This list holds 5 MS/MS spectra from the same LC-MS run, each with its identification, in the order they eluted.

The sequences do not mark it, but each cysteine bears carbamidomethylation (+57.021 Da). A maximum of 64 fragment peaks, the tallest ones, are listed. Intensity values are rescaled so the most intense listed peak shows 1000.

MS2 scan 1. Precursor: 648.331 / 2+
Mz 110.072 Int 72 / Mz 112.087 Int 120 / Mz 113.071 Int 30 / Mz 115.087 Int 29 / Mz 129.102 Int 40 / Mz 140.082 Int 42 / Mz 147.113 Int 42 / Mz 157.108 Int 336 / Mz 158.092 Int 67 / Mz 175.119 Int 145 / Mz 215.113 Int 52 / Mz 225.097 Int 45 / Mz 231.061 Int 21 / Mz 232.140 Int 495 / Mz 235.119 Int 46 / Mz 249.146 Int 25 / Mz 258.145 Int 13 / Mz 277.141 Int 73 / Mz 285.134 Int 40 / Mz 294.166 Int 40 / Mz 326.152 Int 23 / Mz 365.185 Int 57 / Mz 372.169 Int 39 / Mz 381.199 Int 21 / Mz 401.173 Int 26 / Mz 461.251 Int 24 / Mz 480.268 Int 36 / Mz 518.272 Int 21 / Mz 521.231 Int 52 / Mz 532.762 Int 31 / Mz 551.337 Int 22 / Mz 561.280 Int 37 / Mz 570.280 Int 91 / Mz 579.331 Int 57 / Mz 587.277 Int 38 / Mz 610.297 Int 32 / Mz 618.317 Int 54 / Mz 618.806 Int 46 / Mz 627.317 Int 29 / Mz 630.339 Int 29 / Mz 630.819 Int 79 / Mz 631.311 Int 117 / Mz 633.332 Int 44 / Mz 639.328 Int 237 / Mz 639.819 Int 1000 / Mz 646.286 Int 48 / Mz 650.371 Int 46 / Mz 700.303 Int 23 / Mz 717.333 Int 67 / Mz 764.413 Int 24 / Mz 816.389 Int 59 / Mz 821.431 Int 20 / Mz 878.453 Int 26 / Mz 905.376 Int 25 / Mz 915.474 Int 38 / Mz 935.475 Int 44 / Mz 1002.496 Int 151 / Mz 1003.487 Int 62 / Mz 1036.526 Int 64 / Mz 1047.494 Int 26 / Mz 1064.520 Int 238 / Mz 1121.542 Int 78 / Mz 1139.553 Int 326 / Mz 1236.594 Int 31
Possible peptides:
1. RHSVVAGGGGGEGR, probability 0.99
Peak identities: 175.119 is y1, 232.140 is y2, 646.286 is y8, 717.333 is y9, 816.389 is y10, 915.474 is y11, 1002.496 is y12, 1139.553 is y13, 570.280 is y13^2, 294.166 is b2, 381.199 is b3, 480.268 is b4, 579.331 is b5, 650.371 is b6, 764.413 is b8, 821.431 is b9, 878.453 is b10, 935.475 is b11, 1064.520 is b12, 532.762 is b12^2, 1121.542 is b13, 561.280 is b13^2, 157.108 is y1-H2O, 158.092 is y1-NH3, 215.113 is y2-NH3, 401.173 is y4-NH3, 700.303 is y9-NH3, 277.141 is b2-NH3, 1047.494 is b12-NH3, 551.337 is a5, 1036.526 is a12, 639.328 is precursor-H2O^2, 639.819 is precursor-NH3^2, 225.097 is int. HS, 110.072 is immonium H, 112.087 is immonium R-NH3

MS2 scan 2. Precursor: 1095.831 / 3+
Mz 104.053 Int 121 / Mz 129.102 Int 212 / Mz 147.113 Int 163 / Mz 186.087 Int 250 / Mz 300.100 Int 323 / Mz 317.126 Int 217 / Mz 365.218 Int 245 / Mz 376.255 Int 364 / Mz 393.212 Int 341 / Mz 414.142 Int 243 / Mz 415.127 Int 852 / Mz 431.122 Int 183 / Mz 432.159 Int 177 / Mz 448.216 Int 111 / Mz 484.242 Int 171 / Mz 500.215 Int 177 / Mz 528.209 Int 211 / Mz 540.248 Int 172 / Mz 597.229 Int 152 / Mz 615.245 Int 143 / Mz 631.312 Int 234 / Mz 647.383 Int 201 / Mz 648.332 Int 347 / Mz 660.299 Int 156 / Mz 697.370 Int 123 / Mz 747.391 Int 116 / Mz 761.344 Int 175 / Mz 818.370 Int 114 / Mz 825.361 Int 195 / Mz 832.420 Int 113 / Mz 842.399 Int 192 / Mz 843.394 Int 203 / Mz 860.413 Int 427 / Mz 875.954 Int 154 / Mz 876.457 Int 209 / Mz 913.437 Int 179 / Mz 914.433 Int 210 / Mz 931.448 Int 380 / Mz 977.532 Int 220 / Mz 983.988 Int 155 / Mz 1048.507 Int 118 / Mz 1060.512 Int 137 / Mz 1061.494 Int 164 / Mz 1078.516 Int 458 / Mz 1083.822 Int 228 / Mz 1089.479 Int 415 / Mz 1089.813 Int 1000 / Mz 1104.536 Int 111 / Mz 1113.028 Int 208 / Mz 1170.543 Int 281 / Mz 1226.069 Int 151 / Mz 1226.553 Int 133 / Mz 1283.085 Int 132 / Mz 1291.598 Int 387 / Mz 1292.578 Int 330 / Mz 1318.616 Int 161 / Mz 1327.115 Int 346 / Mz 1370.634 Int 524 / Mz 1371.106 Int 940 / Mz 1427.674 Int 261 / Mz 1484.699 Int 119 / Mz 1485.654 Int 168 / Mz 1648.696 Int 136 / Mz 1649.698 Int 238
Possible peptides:
1. QGMDLSANQDEETDQETFQLEIDRDTKK at M+1, probability 0.90
Peak identities: 147.113 is y1, 376.255 is y3, 647.383 is y5, 747.391 is y12^2, 875.954 is y14^2, 983.988 is y16^2, 1048.507 is y17^2, 1113.028 is y18^2, 1170.543 is y19^2, 1291.598 is y21^2, 1327.115 is y22^2, 1370.634 is y23^2, 1484.699 is y25^2, 186.087 is b2, 317.126 is b3, 432.159 is b4, 129.102 is y1-H2O, 1226.069 is y20-NH3^2, 1283.085 is y21-NH3^2, 1318.616 is y22-NH3^2, 300.100 is b3-NH3, 414.142 is b4-H2O, 415.127 is b4-NH3, 528.209 is b5-NH3, 615.245 is b6-NH3, 1089.813 is precursor-NH3^3, 104.053 is immonium M, 876.457 is y14^2 iso1

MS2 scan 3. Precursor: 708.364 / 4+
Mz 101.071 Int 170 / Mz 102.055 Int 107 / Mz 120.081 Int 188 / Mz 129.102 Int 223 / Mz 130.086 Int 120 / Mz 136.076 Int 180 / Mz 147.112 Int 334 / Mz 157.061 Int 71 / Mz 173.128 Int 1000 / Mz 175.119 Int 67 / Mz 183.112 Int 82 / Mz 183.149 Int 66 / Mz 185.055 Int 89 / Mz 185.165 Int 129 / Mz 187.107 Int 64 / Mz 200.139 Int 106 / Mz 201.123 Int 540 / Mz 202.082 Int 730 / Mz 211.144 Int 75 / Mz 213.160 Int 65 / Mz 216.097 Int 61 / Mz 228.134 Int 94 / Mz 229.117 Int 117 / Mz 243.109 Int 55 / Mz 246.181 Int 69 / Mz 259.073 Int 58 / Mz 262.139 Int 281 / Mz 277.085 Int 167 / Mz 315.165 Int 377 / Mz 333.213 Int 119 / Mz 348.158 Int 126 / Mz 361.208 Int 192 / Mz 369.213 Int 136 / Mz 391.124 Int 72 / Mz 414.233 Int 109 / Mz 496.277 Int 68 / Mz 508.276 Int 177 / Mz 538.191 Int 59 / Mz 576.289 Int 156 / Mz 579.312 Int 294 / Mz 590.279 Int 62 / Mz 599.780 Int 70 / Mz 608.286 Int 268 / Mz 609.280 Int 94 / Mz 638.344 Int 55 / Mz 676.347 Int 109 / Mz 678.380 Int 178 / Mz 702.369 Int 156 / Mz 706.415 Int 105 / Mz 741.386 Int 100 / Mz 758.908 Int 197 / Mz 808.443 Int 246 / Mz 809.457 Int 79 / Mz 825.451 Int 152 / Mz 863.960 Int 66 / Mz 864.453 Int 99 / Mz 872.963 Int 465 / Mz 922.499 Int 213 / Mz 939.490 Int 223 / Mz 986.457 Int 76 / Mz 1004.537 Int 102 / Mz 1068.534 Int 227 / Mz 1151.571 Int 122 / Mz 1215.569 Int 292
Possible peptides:
1. SNLVDNTNQVEVLQRDPNSPLYSVK at M+1, probability 0.90
Peak identities: 147.112 is y1, 246.181 is y2, 333.213 is y3, 496.277 is y4, 706.415 is y6, 1004.537 is y9, 638.344 is y11^2, 702.369 is y12^2, 758.908 is y13^2, 808.443 is y14^2, 872.963 is y15^2, 922.499 is y16^2, 202.082 is b2, 315.165 is b3, 414.233 is b4, 986.457 is b9, 129.102 is y1-H2O, 130.086 is y1-NH3, 863.960 is y15-H2O^2, 864.453 is y15-NH3^2, 185.055 is b2-NH3, 101.071 is immonium Q, 102.055 is immonium E, 136.076 is immonium Y

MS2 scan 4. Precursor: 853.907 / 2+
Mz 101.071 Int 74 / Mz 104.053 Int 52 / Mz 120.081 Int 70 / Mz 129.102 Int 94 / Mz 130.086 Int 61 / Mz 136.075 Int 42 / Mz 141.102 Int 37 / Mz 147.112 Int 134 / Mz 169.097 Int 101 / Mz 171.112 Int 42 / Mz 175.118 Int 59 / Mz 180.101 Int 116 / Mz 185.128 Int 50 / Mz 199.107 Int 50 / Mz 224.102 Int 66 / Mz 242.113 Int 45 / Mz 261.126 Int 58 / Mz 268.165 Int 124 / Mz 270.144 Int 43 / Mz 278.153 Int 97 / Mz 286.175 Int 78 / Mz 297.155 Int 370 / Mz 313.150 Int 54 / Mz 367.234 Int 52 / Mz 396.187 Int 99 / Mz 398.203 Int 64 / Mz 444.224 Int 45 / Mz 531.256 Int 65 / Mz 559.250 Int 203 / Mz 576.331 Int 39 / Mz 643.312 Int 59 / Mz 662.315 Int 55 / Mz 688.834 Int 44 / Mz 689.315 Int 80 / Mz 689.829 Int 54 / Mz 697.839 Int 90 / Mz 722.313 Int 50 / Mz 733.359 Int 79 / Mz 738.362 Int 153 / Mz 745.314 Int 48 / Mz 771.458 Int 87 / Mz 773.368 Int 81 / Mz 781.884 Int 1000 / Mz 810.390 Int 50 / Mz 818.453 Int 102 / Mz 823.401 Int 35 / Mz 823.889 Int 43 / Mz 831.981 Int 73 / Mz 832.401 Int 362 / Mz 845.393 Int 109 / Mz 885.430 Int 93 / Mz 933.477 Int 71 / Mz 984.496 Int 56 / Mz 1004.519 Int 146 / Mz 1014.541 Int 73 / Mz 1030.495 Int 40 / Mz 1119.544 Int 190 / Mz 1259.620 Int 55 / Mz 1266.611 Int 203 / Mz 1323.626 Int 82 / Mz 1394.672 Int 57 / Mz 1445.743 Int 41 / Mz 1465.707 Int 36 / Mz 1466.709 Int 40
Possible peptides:
1. [Carbamyl]-TPAQFDADELRAAMK, probability 0.99
Peak identities: 147.112 is y1, 278.153 is y2, 576.331 is y5, 818.453 is y7, 933.477 is y8, 1004.519 is y9, 1119.544 is y10, 1266.611 is y11, 1394.672 is y12, 697.839 is y12^2, 1465.707 is y13, 733.359 is y13^2, 781.884 is y14^2, 242.113 is b2, 313.150 is b3, 129.102 is y1-H2O, 130.086 is y1-NH3, 261.126 is y2-NH3, 688.834 is y12-H2O^2, 773.368 is y14-NH3^2, 224.102 is b2-H2O, 845.393 is precursor-NH3^2, 141.102 is int. PA-CO, 169.097 is int. PA, 297.155 is int. PAQ, 444.224 is int. PAQF, 559.250 is int. PAQFD, 101.071 is immonium Q, 104.053 is immonium M, 120.081 is immonium F, 1466.709 is y13 iso1

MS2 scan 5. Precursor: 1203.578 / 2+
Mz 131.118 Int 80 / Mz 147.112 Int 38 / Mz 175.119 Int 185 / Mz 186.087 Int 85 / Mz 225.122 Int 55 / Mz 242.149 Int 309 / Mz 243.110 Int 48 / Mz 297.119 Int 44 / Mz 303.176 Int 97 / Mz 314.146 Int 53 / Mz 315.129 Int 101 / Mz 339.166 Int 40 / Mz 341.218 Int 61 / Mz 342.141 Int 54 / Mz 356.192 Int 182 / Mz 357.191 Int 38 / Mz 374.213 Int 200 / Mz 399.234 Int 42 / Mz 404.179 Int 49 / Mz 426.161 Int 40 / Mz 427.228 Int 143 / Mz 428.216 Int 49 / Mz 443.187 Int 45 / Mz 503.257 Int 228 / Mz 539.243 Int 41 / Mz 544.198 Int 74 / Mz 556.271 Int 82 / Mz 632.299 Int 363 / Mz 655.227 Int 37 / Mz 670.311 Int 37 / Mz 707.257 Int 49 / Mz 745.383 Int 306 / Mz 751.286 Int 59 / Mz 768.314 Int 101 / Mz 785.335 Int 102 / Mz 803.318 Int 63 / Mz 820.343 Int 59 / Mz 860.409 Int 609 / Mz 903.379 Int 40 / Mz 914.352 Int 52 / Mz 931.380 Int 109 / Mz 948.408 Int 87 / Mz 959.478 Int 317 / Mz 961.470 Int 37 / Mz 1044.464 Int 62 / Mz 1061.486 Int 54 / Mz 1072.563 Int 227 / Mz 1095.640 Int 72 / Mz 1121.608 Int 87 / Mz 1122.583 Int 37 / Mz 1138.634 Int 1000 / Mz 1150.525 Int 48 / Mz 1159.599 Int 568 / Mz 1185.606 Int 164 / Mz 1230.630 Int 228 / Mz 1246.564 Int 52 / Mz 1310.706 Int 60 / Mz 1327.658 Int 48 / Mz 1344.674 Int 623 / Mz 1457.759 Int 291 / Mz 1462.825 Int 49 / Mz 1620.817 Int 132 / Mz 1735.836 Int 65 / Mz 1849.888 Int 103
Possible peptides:
1. LQNAENDYINASLVDIEEAQR at M+1, probability 0.90
Peak identities: 175.119 is y1, 303.176 is y2, 374.213 is y3, 503.257 is y4, 632.299 is y5, 745.383 is y6, 860.409 is y7, 959.478 is y8, 1072.563 is y9, 1159.599 is y10, 1230.630 is y11, 1344.674 is y12, 1457.759 is y13, 1620.817 is y14, 1735.836 is y15, 1849.888 is y16, 242.149 is b2, 356.192 is b3, 427.228 is b4, 556.271 is b5, 670.311 is b6, 785.335 is b7, 948.408 is b8, 1061.486 is b9, 1246.564 is b11, 357.191 is y3-NH3, 225.122 is b2-NH3, 339.166 is b3-NH3, 539.243 is b5-NH3, 768.314 is b7-NH3, 931.380 is b8-NH3, 1044.464 is b9-NH3, 399.234 is a4, 186.087 is int. NA, 243.110 is int. QN, 297.119 is int. NAE-H2O, 314.146 is int. QNA, 315.129 is int. NAE, 443.187 is int. QNAE

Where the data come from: Taxonomy: Homo sapiens. Conditions of this sample: material: cell line; strain: TYKNUCP. Digestion protease: trypsin. Which fragmentation method? HCD.